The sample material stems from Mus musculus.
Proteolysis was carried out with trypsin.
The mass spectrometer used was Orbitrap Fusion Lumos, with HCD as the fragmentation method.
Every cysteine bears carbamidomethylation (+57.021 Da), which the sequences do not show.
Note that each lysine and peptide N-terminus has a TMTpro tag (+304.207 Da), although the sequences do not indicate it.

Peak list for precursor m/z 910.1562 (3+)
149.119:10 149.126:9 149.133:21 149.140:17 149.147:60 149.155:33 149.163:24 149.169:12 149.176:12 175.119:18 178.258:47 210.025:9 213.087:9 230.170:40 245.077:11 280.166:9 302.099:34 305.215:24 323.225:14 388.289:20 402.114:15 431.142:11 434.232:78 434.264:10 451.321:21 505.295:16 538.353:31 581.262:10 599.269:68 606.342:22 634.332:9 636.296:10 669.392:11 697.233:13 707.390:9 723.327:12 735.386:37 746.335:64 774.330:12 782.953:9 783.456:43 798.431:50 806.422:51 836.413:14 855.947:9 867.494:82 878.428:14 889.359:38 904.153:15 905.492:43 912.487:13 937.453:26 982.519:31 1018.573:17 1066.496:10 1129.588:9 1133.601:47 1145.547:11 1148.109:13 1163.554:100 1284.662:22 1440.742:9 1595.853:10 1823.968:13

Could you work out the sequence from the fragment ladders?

Precursor record: m/z 910.1562 | charge 3+ | neutral mass 2727.447 Da.

y series, read from the C-terminus, starting from water plus a proton (19.018):
y1 175.119: +156.101 = R
y? 434.232: +259.113 = a gap (could be C(+57.02) + V, or M + Q, in either order)
y? 636.296: +202.064 = a gap (could be A + M, or D + S, in either order)
y? 723.327: +87.031 = S
y? 836.413: +113.086 = L/I
y? 937.453: +101.040 = T
y? 1066.496: +129.043 = E
y? 1163.554: +97.058 = P
y? 1595.853: +432.299 = K(+304.21)
y? 1823.968: +228.115 = a gap (could be D + L/I, or E + V, in either order)
The whole peptide (MH+) lies 904.49 above the last y ion, matching a gap of unknown composition

b ladder, read from the N-terminal end, beginning with a proton (1.007):
b2 505.295: +504.288 = a gap (could be A + E, after taking off the terminal +304.21, in either order)
b3 606.342: +101.047 = T
b4 735.386: +129.044 = tentatively E
b5 806.422: +71.036 = A
b6 905.492: +99.070 = V
b7 1018.573: +113.081 = L/I
b8 1133.601: +115.028 = D

Putting the steps together: [504.288 Da]T[129.044 Da]AVLDKPETLS[202.064 Da][259.113 Da]R. This is not a full sequence. L stands for leucine or isoleucine, which have the same mass.

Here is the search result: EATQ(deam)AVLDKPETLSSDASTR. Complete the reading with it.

Gap 504.288 -> (tmtpro)-EA (504.287)
Gap 129.044 -> Q(deam) (129.043)
Gap 202.064 -> SD (202.059)
Gap 259.113 -> AST (259.117)
Its calculated mass is 2727.442 Da, and the precursor gives 2727.447.

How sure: 99%
Ions assigned:
* 1163.554 = y11
* 434.232 = y4
* 806.422 = b5
* 798.431 = y12++
* 1133.601 = b8
* 783.456 = b9++
* 905.492 = b6
* 735.386 = b4
* 937.453 = y9
* 305.215 = whole tag
* 606.342 = b3
* 175.119 = y1
* 1018.573 = b7
* 505.295 = b2
* 904.153 = precursor-H2O+++
* 836.413 = y8
* 1148.109 = b16++
* 912.487 = y14++
* 1823.968 = y14
* 723.327 = y7
* 1145.547 = y11-H2O
* 636.296 = y6
* 1595.853 = y12
* 1066.496 = y10
* 855.947 = y13++
* 707.390 = a4